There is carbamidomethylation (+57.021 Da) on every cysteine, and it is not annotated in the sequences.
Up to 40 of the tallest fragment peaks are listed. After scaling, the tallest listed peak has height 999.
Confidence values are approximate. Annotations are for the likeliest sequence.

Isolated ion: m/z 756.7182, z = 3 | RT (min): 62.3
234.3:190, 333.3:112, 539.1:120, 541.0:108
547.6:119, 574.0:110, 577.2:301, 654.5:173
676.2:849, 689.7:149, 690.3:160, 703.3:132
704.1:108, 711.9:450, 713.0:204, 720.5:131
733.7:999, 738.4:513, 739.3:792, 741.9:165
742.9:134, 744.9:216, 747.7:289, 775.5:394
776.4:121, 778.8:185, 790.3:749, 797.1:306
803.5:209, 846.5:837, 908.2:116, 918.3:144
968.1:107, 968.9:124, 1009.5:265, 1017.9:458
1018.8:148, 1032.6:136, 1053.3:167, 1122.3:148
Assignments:
234.3 → y2+ +SK
333.3 → y3+ +V
775.5 → y7+
1032.6 → y9+ +WA
574.0 → y10++ +N
733.7 → y13++ +DGF
790.3 → y14++ +L
577.2 → b6+
690.3 → b7+ +I
803.5 → b8+ +L
918.3 → b9+ +D
711.9 → b13++
747.7 → b14++ +A
797.1 → b15++ +V
968.9 → b18++ +N(+0.98)DI
1017.9 → b19++ +V
738.4 → b14-H2O++
676.2 → y6+ or y12++
846.5 → y8+ or y15++
776.4 → y7+ M+1
Possible sequences:
1. TSSTSIILDGFNWAVN(+0.98)DIVSK (95%)
Molecular formula: C101H158N24O35
Precursor error: +0.3 ppm
Share of listed intensity explained: 67%
Neutral mass: 2267.133 Da
Stretches of unproven order: T1-I6, G10-F11, N16-I18, S20-K21

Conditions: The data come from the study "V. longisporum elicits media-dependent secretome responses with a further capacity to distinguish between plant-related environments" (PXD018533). The sample was sourced from Verticillium longisporum. The digest was prepared with trypsin. Tandem mass spectra were obtained on LTQ Orbitrap Velos by means of CID fragmentation. Fragment m/z values are accurate only to about 0.5.